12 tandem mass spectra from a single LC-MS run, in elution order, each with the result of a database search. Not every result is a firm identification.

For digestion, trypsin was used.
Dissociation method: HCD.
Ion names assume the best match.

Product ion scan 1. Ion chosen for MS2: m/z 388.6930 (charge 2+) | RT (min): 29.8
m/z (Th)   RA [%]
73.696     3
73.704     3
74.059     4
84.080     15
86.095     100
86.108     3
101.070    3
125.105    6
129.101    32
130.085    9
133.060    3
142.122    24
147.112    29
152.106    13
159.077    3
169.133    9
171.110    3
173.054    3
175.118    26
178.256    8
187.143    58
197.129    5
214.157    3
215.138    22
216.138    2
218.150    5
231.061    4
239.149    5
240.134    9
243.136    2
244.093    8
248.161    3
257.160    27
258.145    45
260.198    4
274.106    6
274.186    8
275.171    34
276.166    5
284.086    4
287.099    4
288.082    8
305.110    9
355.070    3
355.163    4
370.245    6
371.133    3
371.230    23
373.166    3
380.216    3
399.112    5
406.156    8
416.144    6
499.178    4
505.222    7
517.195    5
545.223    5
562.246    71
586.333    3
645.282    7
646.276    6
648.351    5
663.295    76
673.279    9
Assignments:
74.059  immonium T
84.080  immonium K-17
86.095  immonium L/I
101.070  immonium Q
129.101  y1-18
130.085  y1-17
147.112  y1
159.077  int. TG
173.054  int. GD
187.143  a2
197.129  b2-18
215.138  b2
231.061  int. DD
244.093  int. DQ
257.160  y2-18
258.145  y2-17
275.171  y2
288.082  int. GDD
373.166  y3-17
505.222  y4
545.223  y5-17
562.246  y5
645.282  y6-18
646.276  y6-17
663.295  y6
Sequence: LTGDDQK (85%)
Intensity explained: 69%
Neutral mass: 775.371 Da

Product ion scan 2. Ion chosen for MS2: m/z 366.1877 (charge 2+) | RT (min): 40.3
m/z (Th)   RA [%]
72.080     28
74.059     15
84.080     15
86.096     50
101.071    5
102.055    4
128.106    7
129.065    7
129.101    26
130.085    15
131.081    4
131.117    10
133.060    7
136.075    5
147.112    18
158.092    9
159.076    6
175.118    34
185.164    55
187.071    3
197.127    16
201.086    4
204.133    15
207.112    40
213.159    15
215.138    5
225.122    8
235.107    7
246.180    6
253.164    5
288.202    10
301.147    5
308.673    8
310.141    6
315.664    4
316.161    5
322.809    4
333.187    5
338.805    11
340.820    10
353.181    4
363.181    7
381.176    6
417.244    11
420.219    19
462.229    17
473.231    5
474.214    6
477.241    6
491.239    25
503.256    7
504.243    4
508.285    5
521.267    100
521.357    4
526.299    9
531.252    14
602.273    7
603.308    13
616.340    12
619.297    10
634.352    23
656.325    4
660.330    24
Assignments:
86.096  immonium L/I
101.071  a2
102.055  immonium E
129.065  b2
158.092  a3
175.118  y1
288.202  y2
417.244  y3
603.308  y5
660.330  y6
Sequence: AGGEEIR (70%)
Neutral mass: 730.361 Da

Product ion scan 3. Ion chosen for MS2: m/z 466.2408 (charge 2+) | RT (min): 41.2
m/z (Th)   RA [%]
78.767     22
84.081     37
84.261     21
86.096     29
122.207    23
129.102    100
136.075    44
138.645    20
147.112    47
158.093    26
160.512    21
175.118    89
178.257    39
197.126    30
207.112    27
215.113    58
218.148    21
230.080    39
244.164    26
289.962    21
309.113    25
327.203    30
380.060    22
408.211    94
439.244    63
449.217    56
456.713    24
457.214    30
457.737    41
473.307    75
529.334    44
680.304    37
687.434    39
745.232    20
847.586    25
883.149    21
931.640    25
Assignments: nothing assigned
Sequence: no confident match
Neutral mass: 930.467 Da

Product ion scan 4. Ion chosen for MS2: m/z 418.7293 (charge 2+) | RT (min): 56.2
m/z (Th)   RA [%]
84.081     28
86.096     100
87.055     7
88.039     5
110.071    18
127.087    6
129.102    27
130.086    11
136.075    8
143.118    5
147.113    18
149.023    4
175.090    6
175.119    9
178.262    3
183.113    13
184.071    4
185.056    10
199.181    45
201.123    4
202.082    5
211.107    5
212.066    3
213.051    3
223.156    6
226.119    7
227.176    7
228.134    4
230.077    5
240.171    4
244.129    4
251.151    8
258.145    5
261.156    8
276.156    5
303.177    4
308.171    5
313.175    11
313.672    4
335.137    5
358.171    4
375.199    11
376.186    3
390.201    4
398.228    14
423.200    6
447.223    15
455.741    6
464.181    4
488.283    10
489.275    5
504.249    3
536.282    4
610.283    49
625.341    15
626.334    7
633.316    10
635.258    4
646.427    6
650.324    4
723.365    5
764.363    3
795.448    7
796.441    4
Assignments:
84.081  immonium K-17
86.096  immonium L/I
87.055  immonium N
129.102  y1-18
130.086  y1-17
136.075  immonium Y
147.113  y1
199.181  a2
227.176  b2
258.145  y2-18
276.156  y2
335.137  int. YGN
390.201  y3
447.223  y4
464.181  int. YGNE
610.283  y5
723.365  y6
Sequence: LIYGNEK (95%)
Intensity explained: 53%
Neutral mass: 835.444 Da

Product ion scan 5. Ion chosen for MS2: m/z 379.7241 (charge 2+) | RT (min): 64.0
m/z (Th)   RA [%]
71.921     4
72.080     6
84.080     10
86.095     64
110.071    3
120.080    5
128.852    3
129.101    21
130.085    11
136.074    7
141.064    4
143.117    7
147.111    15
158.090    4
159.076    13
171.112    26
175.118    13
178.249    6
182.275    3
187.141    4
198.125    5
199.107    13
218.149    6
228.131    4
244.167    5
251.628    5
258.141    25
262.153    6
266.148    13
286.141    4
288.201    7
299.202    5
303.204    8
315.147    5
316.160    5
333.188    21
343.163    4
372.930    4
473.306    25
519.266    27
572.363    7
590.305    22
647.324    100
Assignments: nothing assigned
Sequence: unassigned
Neutral mass: 757.434 Da

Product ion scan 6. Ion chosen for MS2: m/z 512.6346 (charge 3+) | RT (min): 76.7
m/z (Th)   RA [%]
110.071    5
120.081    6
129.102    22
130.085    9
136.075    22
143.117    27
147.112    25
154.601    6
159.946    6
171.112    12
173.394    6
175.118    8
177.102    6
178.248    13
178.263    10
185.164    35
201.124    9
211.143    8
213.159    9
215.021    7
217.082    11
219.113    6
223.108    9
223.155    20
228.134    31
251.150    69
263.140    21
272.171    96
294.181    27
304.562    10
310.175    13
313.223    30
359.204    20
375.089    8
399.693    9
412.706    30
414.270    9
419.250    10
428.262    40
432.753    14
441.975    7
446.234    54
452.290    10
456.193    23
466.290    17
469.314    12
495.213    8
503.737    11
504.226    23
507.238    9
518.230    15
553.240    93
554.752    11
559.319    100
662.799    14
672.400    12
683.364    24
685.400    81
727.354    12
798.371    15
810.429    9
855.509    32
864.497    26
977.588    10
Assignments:
175.118  y1
359.204  y3
432.753  b9^2
446.234  y4
559.319  y5
672.400  y6
864.497  b9
977.588  b10
Sequence: KPPGIVGNTLLSPSR (85%)
Intensity explained: 18%
Neutral mass: 1534.882 Da

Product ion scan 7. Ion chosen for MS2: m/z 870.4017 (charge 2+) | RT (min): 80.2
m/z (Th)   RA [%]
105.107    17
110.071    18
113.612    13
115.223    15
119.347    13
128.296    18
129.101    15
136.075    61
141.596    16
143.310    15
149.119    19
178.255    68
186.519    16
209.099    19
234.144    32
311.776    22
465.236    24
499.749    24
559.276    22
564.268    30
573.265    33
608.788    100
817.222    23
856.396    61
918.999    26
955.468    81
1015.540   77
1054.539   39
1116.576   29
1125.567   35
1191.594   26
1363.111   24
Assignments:
129.101  y1-18
136.075  immonium Y
234.144  y2
856.396  y8
955.468  y9
1054.539  y10
1125.567  y11
Sequence: YGYGC[+71.0371]AVVSYSADVSK (90%)
Neutral mass: 1738.789 Da

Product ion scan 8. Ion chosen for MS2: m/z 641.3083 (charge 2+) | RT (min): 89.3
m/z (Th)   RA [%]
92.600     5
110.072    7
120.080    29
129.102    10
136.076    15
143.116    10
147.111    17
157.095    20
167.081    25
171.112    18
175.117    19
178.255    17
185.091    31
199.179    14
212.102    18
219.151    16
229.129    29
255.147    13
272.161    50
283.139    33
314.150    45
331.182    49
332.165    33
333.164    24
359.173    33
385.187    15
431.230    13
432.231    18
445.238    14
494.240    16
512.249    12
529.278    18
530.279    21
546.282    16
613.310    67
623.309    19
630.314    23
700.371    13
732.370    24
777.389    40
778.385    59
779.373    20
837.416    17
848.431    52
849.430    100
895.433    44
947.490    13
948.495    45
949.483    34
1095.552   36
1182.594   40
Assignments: nothing assigned
Sequence: no reliable match
Neutral mass: 1280.602 Da

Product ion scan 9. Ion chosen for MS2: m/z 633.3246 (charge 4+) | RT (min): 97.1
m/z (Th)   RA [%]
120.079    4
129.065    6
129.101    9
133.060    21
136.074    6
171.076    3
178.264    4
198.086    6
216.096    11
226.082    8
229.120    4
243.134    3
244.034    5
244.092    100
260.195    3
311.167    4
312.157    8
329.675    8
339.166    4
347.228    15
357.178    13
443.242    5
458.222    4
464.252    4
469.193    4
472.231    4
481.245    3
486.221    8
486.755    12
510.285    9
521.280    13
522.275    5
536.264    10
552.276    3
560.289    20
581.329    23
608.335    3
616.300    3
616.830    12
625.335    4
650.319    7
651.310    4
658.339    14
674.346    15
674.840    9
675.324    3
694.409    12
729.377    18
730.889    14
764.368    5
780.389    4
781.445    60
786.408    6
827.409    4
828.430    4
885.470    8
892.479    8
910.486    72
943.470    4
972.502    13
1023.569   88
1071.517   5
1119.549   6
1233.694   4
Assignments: nothing assigned
Sequence: unknown
Neutral mass: 2529.269 Da
Some peaks fit a peptide that may have been co-isolated: LKDNHATYQLDLFSGVAHGFAAR (4+), giving y5 521.280, y6 658.339, y7 729.377, y9 885.470, b8 943.470, y10 972.502, b9 1071.517

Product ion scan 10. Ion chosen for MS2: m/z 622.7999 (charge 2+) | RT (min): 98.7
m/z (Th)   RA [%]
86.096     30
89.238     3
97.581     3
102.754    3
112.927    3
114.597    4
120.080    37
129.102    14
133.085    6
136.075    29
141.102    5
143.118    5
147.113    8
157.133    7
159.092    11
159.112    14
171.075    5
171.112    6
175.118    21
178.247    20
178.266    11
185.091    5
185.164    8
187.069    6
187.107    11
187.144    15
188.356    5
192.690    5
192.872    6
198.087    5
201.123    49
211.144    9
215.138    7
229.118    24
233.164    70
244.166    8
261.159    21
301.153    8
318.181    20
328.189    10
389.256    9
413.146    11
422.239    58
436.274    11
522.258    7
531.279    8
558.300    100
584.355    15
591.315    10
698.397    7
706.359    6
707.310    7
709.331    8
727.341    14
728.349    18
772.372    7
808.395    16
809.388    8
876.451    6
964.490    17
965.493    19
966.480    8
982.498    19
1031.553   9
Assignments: nothing assigned
Sequence: no confident match
Neutral mass: 1243.585 Da

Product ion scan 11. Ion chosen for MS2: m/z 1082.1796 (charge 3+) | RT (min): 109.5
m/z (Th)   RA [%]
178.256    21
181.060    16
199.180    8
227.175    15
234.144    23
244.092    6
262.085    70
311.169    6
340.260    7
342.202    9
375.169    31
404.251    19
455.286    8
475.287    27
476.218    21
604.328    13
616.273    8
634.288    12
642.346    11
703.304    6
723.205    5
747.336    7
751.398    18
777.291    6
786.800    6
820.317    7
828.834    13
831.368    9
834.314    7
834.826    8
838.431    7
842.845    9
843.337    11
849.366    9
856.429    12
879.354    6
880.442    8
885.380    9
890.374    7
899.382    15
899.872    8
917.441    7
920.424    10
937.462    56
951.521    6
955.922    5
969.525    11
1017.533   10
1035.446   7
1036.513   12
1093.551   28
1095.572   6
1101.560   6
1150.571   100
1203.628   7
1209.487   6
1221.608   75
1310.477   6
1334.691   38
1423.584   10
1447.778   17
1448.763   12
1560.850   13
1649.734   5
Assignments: nothing assigned
Sequence: no reliable match
Neutral mass: 3243.517 Da

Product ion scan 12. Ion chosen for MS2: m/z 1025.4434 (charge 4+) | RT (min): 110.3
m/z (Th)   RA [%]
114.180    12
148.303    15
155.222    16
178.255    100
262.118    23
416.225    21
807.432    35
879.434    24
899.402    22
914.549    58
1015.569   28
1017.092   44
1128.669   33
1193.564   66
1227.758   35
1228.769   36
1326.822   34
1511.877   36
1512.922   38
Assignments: nothing assigned
Sequence: unknown
Neutral mass: 4097.744 Da